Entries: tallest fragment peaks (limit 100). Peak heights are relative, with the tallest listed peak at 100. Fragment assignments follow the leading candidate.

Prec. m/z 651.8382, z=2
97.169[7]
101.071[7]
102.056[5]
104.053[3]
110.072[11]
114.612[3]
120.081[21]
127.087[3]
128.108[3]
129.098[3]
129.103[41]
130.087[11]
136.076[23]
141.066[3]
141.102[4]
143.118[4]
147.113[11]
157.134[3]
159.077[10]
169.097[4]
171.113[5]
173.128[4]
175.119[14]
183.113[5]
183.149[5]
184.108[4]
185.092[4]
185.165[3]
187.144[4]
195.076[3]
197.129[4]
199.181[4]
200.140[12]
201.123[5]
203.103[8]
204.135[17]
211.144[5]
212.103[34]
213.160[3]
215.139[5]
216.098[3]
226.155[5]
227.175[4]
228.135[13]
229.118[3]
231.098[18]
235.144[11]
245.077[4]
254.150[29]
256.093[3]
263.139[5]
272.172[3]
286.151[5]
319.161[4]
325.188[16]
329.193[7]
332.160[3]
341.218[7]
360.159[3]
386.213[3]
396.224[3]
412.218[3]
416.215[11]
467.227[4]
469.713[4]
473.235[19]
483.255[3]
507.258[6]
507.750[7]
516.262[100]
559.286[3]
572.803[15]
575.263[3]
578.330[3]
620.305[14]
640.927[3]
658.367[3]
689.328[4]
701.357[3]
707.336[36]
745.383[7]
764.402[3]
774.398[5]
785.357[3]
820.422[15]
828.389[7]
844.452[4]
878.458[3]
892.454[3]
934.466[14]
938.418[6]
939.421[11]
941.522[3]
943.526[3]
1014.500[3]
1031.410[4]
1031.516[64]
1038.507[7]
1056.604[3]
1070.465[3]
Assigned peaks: y(1) +K (147.113), y(2) +G (204.135), y(3) +N(deam) (319.161), y(4) +P (416.215), y(5) +G (473.235), y(6) +F (620.305), y(7) +S (707.336), y(8) +I (820.422), y(9) +N (934.466), y(10) +P (1031.516), y(10)++ (516.262), y(11)++ +L (572.803), b(2) +AS (159.077), b(5) +LPN (483.255), y(1)-H2O (129.103), y(1)-NH3 (130.087), y(7)-H2O (689.328), y(10)-NH3 (1014.500), y(10)-H2O++ (507.258), y(10)-NH3++ (507.750), b(2)-H2O (141.066), b(3)-H2O (254.150), b(6)-H2O (578.330), SL-CO internal (173.128), SL-H2O internal (183.113), LP-CO internal (183.149), PN-CO internal (184.108), NI-CO internal (200.140), SL internal (201.123), LP internal (211.144), PN internal (212.103), NI internal (228.135), LPN internal (325.188), SLPN internal (412.218), PNISF internal (559.286), imm F (120.081)
Best hit: ASLPNISFGPN(deam)GK
Estimated confidence: almost certain
Monoisotopic mass: 1301.6616 Da
Precursor mass error: +0.2 ppm
Explained intensity: 64%
Bond coverage: 11 of 12
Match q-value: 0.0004
Source protein: Nuclear pore complex protein Nup205 (Nup205, Q8IQV9)
Protein positions: 1943-1955
Observed mass: 1301.662 Da
Residues the ladder does not order: A1-S2

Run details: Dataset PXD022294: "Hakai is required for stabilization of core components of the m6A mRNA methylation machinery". The sample comes from Drosophila melanogaster. Conditions of this sample: strain: S2R+; material: cells; genotype: control knockdown (lacZ dsRNA). The enzyme used for digestion was trypsin. Instrument used: Q Exactive Plus. Fragmentation used: HCD.